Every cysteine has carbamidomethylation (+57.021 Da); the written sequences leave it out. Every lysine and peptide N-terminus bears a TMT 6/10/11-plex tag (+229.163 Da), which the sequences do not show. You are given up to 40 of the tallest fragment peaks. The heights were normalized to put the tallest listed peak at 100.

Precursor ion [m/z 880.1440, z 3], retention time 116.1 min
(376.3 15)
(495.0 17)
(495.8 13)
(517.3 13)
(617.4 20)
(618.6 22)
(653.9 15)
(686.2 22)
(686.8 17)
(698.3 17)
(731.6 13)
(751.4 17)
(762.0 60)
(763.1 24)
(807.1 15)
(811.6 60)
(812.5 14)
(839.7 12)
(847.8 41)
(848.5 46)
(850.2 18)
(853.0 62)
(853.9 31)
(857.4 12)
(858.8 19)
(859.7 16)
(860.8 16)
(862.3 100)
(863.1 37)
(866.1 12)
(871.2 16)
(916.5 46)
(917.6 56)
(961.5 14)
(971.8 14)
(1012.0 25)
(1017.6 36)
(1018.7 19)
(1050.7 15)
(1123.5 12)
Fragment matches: 376.3 y1, 517.3 b3, 617.4 y3, 618.6 b7²⁺, 653.9 b8²⁺, 762.0 b10²⁺, 811.6 b11²⁺, 853.0 b12-H2O²⁺, 857.4 b4-NH3, 862.3 b12²⁺, 916.5 y6, 1017.6 y7, 1018.7 y7 M+1
Match: DGDKDVFASEVTPSDLQK (0.99)
Modified residues: only the fixed ones
Formula: C107[13C]12H191N24[15N]3O39
Mass error: -0.2 ppm
Share of listed intensity explained: 46%
Bonds covered: 8 of 17
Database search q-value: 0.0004
Protein match: Protein ELYS (AHCTF1, Q8WYP5)
Residues: 1358-1375
Order not shown by the fragments: D1-D3, K4-F7, S9-E10, P13-D15, L16-Q17

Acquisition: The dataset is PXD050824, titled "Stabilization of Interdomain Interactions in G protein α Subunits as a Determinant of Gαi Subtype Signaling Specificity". Biological source: Homo sapiens. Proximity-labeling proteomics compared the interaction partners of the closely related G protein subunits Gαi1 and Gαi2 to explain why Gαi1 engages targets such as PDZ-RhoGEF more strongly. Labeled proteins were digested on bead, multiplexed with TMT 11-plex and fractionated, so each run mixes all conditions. Digestion of the proteins employed trypsin. Instrument used: Orbitrap Fusion. Fragmentation used: CID. Fragment m/z values are accurate only to about 0.5.